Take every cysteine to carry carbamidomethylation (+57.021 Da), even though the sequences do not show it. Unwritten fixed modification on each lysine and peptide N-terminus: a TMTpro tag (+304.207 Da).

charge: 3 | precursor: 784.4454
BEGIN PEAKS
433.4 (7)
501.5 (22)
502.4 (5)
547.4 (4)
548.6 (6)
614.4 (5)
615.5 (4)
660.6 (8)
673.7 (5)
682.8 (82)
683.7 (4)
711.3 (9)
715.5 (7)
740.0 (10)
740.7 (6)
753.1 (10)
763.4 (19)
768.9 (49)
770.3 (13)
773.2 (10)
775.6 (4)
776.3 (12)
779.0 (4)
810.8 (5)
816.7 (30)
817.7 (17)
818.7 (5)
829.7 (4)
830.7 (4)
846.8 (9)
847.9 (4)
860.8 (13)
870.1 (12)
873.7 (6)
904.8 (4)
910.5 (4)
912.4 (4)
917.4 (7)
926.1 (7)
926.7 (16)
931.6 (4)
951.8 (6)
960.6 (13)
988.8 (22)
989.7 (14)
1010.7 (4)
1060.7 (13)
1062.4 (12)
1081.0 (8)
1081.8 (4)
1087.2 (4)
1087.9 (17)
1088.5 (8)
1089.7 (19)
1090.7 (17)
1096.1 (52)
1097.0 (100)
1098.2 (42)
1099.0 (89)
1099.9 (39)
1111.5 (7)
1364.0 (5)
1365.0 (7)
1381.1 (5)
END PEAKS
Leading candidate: QNLNVDKDTTLPASAR, 0.99
Modifications: only the fixed ones; Formula: C88[13C]14H173N25[15N]4O33; Calculated monoisotopic mass: 2350.3102 Da; Mass error: +1.8 ppm; Intensity explained: 33%; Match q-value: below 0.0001; Protein's organism: Homo sapiens; Neutral mass: 2350.314 Da; Order not shown by the fragments: N4-V5, T10-L11, P12-R16
Fragment assignments: 501.5 y5, 715.5 y7, 816.7 y8, 931.6 y9, 1364.0 y10, 682.8 y10 2+, 740.0 y11 2+, 846.8 y13 2+, 433.4 b1, 547.4 b2, 660.6 b3, 873.7 b5, 988.8 b6, 711.3 b7 2+, 768.9 b8 2+, 860.8 b10-H2O 2+, 502.4 y5 13C, 817.7 y8 13C, 989.7 b6 13C

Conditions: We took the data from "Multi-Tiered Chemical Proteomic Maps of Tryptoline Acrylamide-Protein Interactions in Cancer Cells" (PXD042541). Organism of origin: Homo sapiens. The sample: strain: Ramos; material: cells. Protease: trypsin. For these spectra the fragmentation method was CID. Fragment m/z values are accurate only to about 0.5.